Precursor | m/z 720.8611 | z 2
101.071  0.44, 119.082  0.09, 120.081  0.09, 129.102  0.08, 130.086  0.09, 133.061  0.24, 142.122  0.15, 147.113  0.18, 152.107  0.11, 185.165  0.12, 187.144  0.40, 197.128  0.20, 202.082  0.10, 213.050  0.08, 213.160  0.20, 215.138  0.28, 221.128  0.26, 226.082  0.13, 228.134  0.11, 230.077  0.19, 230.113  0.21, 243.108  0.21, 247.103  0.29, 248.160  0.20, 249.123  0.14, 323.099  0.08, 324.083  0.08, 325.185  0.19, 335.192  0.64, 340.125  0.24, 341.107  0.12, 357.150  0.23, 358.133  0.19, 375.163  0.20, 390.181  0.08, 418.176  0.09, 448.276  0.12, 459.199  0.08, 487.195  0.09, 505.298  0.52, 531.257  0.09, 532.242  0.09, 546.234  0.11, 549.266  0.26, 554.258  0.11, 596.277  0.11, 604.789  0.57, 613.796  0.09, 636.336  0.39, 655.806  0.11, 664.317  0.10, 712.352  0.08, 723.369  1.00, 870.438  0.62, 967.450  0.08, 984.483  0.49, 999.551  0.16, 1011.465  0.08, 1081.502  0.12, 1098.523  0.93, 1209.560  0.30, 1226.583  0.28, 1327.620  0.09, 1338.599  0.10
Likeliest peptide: LTQNNFSMGLSTK - confident, 99%
PTMs: none
Formula: C61H101N17O21S
Calculated monoisotopic mass: 1439.7079 Da
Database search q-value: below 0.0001
Measured neutral mass: 1439.708 Da
Peaks accounted for:
ion	m/z
y1	147.113
y2	248.160
y3	335.192
y4	448.276
y5	505.298
y6	636.336
y7	723.369
y8	870.438
y9	984.483
y10	1098.523
y11	1226.583
y11^2	613.796
y12	1327.620
y12^2	664.317
b2	215.138
y1-18	129.102
y1-17	130.086
y9-17	967.450
y10-17	1081.502
y11-17	1209.560
y11-18^2	604.789
y12-17^2	655.806
b2-18	197.128
b3-18	325.185
b5-17	554.258
a2	187.144
p-17^2	712.352
TQ internal	230.113
QN internal	243.108
QNN internal	357.150
imm. Q	101.071
imm. F	120.081

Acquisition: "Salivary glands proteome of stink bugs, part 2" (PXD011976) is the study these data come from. Sample origin: Nezara viridula. Sample details: material: salivary glands; sex and stage: mature female; extract: soluble protein extract, trypsin digest. The sample was digested using trypsin. MS used: Q Exactive Plus.